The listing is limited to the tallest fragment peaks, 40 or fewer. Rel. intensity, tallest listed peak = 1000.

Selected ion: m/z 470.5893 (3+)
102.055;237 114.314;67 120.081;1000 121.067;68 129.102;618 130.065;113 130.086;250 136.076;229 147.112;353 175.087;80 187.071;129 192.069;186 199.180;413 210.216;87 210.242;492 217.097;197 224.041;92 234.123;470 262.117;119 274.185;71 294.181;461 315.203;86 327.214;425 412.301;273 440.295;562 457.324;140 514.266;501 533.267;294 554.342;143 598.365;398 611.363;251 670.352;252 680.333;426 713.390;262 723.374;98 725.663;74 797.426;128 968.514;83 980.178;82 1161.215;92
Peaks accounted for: y1 +K 147.112, y2 +F 294.181, y4 +GY 514.266, y6 +GV 670.352, b3 +RLG 327.214, b4 +I 440.295, b5 +N 554.342, b6 +G 611.363, b8 +EG 797.426, y1-H2O 129.102, y1-NH3 130.086, y10-H2O++ 533.267, b7-NH3 723.374, a4 412.301, internal GE 187.071, immonium E 102.055, immonium F 120.081, immonium Y 136.076
Peptide call: RLGINGEGVGYFK [confident, 99%]
PTMs: none; Formula: C64H100N18O18; Calculated mass: 1408.7463 Da; Bonds covered: 9 of 12; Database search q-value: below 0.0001; Protein's organism: Bacillus subtilis; Precursor neutral mass: 1408.746 Da

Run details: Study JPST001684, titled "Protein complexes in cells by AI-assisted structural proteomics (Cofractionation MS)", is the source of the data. Organism of origin: Bacillus subtilis subsp. subtilis str. 168. Conditions of this sample: strain: 168. For digestion, trypsin was used. Measurements were performed with Q Exactive as the instrument.